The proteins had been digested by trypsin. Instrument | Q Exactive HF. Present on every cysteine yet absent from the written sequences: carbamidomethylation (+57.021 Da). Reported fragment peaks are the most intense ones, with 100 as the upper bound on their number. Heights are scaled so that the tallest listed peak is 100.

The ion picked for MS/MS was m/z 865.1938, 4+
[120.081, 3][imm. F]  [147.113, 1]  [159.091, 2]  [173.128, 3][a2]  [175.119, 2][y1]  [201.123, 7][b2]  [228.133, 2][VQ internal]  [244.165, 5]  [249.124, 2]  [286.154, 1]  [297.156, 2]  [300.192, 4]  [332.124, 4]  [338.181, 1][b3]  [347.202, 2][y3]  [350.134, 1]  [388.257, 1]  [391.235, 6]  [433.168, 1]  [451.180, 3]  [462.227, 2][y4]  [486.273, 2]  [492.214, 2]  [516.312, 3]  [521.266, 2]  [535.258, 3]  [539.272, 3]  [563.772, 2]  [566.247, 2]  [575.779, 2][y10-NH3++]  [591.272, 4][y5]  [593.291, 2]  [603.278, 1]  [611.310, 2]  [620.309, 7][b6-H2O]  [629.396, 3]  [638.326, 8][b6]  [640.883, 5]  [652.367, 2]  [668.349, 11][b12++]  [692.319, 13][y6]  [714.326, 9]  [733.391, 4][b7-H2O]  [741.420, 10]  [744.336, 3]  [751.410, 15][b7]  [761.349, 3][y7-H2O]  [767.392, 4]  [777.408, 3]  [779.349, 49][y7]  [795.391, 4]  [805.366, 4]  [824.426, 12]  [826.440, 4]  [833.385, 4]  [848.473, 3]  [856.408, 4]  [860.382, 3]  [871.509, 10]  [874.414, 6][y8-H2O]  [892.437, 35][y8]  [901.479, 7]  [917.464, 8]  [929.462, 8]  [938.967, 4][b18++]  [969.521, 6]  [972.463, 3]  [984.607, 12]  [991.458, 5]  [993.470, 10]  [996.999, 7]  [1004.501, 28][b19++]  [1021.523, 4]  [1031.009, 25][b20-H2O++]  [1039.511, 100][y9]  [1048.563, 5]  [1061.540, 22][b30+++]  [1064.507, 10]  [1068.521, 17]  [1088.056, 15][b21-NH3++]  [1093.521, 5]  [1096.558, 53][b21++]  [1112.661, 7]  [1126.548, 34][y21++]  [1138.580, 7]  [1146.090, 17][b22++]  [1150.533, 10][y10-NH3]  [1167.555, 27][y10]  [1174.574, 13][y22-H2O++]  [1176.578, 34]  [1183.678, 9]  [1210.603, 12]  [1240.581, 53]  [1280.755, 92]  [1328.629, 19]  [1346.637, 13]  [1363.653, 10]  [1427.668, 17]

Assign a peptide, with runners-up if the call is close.
LSHSNVIILDNESGRPSGMALVQFLSTEDATR
ID confidence: 99%
Not ruled out: none
Probable co-eluting peptide: DSFTPAQLELIQQLK (2+, m/z 865.97): y1 147.113, b3 350.134, y3 388.257, b4 451.180, y4 516.312, y5 629.396, y8 984.607, y9 1112.661, y11 1280.755